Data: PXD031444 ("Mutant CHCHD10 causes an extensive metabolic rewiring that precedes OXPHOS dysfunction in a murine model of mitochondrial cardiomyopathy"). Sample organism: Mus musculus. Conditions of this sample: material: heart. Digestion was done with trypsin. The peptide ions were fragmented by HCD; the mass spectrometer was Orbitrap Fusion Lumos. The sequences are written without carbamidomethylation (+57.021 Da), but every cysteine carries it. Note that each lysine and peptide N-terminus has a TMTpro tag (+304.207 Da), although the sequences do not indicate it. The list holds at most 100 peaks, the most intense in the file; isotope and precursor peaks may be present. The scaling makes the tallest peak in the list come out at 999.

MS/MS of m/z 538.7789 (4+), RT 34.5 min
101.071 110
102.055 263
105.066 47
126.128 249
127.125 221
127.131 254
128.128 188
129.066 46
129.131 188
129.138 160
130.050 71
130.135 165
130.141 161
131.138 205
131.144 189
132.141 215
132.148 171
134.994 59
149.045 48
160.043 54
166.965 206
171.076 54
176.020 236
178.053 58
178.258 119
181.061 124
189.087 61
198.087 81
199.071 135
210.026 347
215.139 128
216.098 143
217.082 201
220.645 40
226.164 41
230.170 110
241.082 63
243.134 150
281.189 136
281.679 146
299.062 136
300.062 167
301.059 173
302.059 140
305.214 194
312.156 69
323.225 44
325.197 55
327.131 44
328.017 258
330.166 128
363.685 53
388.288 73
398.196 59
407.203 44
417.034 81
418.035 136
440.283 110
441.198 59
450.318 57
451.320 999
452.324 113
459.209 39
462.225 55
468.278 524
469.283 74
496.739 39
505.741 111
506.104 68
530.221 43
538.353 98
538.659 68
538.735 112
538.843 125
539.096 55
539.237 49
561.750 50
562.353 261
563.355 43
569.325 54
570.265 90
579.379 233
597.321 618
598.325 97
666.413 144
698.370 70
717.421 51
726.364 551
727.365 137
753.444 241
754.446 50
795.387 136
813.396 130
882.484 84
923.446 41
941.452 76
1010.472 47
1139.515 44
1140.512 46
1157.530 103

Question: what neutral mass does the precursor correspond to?
2151.086 Da, from (m/z − 1.00728) × 4.

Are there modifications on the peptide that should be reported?
No, nothing to report.

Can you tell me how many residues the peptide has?
13 residues.

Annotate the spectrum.
451.320 → y1 +K
226.164 → y1(2+)
579.379 → y2 +Q
666.413 → y3 +S
753.444 → y4 +S
882.484 → y5 +E
468.278 → b1 +Y
597.321 → b2 +E
726.364 → b3 +E
813.396 → b4 +S
941.452 → b5 +Q
1157.530 → b7 +SE
562.353 → y2-17
281.679 → y2-17(2+)
325.197 → y3-17(2+)
795.387 → b4-18
923.446 → b5-18
1010.472 → b6-18
1139.515 → b7-18
1140.512 → b7-17
440.283 → a1
569.325 → a2
698.370 → a3
189.087 → internal ES-28
198.087 → internal SQ-18
199.071 → internal ES-18
215.139 → internal EL-28
216.098 → internal SQ
217.082 → internal ES
243.134 → internal EL
312.156 → internal SEL-18
330.166 → internal SEL
459.209 → internal SELE
101.071 → Q immonium
102.055 → E immonium
305.214 → cleaved tag
126.128 → reporter ion
127.125 → reporter ion
127.131 → reporter ion
128.128 → reporter ion
129.131 → reporter ion
129.138 → reporter ion
130.135 → reporter ion
130.141 → reporter ion
131.138 → reporter ion
131.144 → reporter ion
132.141 → reporter ion
132.148 → reporter ion
452.324 → y1+i
469.283 → b1+i
563.355 → y2-17+i
598.325 → b2+i
727.365 → b3+i
754.446 → y4+i

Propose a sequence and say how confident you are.
- YEESQSELESSQK | 99%

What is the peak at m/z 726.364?
That's b3 at m/z 726.364, in other words the first 3 residues (YEE), charge 1+.

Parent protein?
Myosin-6 (Myh6, Q02566), residues 1462 to 1474 (shared; other genes: 1).

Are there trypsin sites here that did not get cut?
No missed sites.